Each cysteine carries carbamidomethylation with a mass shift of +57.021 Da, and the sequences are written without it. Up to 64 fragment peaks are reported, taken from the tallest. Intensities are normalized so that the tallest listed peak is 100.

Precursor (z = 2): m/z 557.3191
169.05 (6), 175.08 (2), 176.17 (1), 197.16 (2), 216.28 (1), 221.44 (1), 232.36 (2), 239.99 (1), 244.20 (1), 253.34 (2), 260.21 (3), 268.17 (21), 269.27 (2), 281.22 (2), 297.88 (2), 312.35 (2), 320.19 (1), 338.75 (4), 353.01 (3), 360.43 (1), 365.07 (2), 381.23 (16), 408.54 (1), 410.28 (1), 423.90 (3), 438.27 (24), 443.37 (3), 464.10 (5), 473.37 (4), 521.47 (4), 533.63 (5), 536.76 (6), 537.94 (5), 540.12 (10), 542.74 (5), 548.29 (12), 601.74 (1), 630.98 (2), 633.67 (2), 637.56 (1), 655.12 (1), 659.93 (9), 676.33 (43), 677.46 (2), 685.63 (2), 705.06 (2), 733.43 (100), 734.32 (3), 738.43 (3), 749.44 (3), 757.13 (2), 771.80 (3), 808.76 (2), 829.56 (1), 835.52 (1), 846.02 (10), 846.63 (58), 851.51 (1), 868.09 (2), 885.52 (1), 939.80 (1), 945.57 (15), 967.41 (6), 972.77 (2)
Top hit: (+26)-AAVIGPDVFAK - 85%
Mods: an acetaldehyde adduct on the N-terminus; Monoisotopic mass: 1112.6230 Da; Precursor mass error: +0.6 ppm; Backbone bonds with an ion: 6 of 10; From protein: Epiplakin (EPPK1, P58107); Protein positions: 670-680; Species: Homo sapiens
Fragment matches:
b2 169.05
b3 268.17
y6^2+ 338.75
y3 365.07
b4 381.23
y8^2+ 423.90
b5 438.27
y9^2+ 473.37
precursor-H2O^2+ 548.29
y6 676.33
y6 iso1 677.46
y7 733.43
y7 iso1 734.32
b8 749.44
y8 846.63
y9 945.57
b10 967.41

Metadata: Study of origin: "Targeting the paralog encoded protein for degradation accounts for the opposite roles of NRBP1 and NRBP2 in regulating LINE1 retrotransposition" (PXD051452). The analysed material came from Homo sapiens. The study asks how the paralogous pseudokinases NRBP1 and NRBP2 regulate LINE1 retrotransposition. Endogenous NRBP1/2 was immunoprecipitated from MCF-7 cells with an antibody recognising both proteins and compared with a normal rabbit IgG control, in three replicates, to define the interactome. The sample: strain: MCF-7; material: cells; extract: immunoprecipitate, in-gel trypsin digest. Enzyme: trypsin. The fragment scans are low resolution (about ±0.5 m/z).